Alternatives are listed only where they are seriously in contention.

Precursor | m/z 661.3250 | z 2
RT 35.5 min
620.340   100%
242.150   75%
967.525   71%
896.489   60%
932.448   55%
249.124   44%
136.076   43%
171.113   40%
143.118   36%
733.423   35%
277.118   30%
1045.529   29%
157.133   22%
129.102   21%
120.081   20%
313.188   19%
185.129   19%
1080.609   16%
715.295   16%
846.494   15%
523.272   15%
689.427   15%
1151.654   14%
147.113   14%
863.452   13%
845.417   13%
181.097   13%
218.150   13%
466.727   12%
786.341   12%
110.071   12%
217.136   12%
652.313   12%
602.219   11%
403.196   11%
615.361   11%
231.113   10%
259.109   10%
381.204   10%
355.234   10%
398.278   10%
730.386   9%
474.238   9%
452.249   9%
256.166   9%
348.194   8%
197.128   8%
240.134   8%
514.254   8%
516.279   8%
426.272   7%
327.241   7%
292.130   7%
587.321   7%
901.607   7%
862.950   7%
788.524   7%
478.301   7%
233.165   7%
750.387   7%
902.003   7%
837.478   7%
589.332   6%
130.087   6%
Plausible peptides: {"EFISDDHFLAK": 0.99}
Molecular formula: C61H88N14O19
Monoisotopic mass: 1320.6350 Da
Precursor error: +0.3 ppm
Bond coverage: 8 of 10
Precursor neutral mass: 1320.635 Da
Annotated peaks: 110.071: immonium H, 120.081: immonium F, 129.102: y(1)-H2O, 130.087: y(1)-NH3, 147.113: y(1), 218.150: y(2), 249.124: a(2), 259.109: b(2)-H2O, 277.118: b(2), 348.194: int(FIS), 466.727: y(8)^2+, 478.301: y(4), 523.272: y(9)^2+, 615.361: y(5), 652.313: precursor-H2O^2+, 730.386: y(6), 845.417: y(7), 932.448: y(8), 1045.529: y(9)

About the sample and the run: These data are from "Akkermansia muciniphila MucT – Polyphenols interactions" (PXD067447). The specimen is from Akkermansia muciniphila ATCC BAA-835. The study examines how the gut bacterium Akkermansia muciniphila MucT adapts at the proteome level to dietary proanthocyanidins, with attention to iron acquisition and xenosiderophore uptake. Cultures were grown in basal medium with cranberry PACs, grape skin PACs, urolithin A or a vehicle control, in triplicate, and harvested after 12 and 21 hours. Sample details: strain: MucT (ATCC BAA-835); material: cells; medium: basal medium; treatment: vehicle control; time: 12 h. Proteins were digested with trypsin. The mass spectrometer used was Orbitrap Exploris 480, with HCD as the fragmentation method.